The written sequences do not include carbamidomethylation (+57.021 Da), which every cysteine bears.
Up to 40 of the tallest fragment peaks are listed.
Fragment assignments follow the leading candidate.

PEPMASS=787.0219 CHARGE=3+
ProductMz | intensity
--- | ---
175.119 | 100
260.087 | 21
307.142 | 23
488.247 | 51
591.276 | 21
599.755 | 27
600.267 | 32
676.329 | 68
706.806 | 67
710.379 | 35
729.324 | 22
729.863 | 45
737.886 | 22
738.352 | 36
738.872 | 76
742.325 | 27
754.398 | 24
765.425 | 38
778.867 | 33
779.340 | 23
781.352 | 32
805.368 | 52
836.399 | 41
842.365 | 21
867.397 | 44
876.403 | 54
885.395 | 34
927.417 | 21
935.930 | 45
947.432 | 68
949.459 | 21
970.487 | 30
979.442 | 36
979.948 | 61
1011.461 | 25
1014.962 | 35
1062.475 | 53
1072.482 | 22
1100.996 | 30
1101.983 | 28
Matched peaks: 175.119 y_1, 260.087 int(SGD), 488.247 y_4, 599.755 b_12++, 676.329 y_6, 706.806 b_14++, 742.325 b_15++, 781.352 y_14++, 805.368 y_7, 842.365 b_17++, 867.397 y_16++, 876.403 y_8, 927.417 y_17-NH3++, 935.930 y_17++, 947.432 y_9, 979.442 y_18++, 979.948 y_18++ isotope, 1014.962 y_19++, 1062.475 y_10, 1072.482 y_20++, 1100.996 y_21++
Ranking:
1) ASGDASHTARDEVDAAESTPTDR, probability 99%
Chemical formula: C92H147N31O42
Mass error: +5.0 ppm
Explained intensity: 61%
Backbone bonds with an ion: 15 of 22
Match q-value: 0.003
Protein's organism: Mus musculus
Measured neutral mass: 2358.044 Da

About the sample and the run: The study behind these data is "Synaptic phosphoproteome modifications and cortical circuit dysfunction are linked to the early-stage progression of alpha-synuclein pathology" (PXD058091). Origin (species): Mus musculus. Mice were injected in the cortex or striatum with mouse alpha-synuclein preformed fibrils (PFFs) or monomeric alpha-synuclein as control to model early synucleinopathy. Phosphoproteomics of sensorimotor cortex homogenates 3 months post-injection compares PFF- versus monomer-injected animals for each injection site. The sample: strain: C57; material: sensorimotor cortex homogenate; treatment: alpha-synuclein preformed fibrils; time: 3 months post-injection; extract: phosphopeptide enrichment (PolyMAC). Protease used: trypsin. Precursors were fragmented using HCD; instrument: Orbitrap Fusion Lumos.